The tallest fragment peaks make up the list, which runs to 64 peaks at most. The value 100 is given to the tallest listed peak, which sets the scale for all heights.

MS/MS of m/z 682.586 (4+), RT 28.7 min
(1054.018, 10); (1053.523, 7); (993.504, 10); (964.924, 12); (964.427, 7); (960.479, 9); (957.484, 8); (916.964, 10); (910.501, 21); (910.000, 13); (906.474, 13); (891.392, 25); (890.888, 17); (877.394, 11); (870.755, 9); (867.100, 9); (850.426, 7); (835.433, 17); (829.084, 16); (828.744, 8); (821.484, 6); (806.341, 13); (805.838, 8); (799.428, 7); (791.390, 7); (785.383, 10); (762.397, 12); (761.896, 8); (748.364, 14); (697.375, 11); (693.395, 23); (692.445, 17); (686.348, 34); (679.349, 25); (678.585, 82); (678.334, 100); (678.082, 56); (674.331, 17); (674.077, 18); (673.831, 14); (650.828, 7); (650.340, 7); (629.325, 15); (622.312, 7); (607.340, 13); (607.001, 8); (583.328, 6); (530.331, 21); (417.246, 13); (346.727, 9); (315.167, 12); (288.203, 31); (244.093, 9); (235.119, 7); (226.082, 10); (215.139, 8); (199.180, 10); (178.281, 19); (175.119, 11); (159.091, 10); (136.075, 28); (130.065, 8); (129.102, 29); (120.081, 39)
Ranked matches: {"ENLQHWSYFEKEWEKYLELR": "99%"}
Modified residues: none
Formula: C128H179N31O36
Share of listed intensity explained: 54%
Cleavages seen: 14 of 19
Source protein: ADP-ribosylhydrolase ARH1 (Adprh, P54923)
Position in protein: 220-239
Species: Mus musculus
Measured neutral mass: 2726.315 Da
Assignments:
  678.33 prec-17^4
  678.59 prec-17^4 isotope
  678.08 prec-18^4
  120.08 immonium F
  288.20 y_2
  136.08 immonium Y
  693.40 y_5
  530.33 y_4
  835.43 y_12^2
  829.08 y_18^3 isotope
  748.36 y_16^3
  417.25 y_3
  762.40 y_11^2 isotope
  697.38 y_10^2
  175.12 y_1
  877.39 b_7-18
  226.08 b_2-18
  1054.02 y_15^2 isotope
  159.09 immonium W
  916.96 y_13^2
  960.48 y_14^2
  244.09 b_2
  761.90 y_11^2
  828.74 y_18^3
  1053.52 y_15^2
  821.48 y_6

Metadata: Biological source: Mus musculus. Recorded for this sample: material: chromatoid body from testis; genotype: control (Smg6 floxed, Ngn3-Cre negative); extract: DDX4 immunoprecipitation (chromatoid body isolation). The digesting enzyme was trypsin. Tandem mass spectra were obtained on LTQ Orbitrap Elite by means of HCD fragmentation.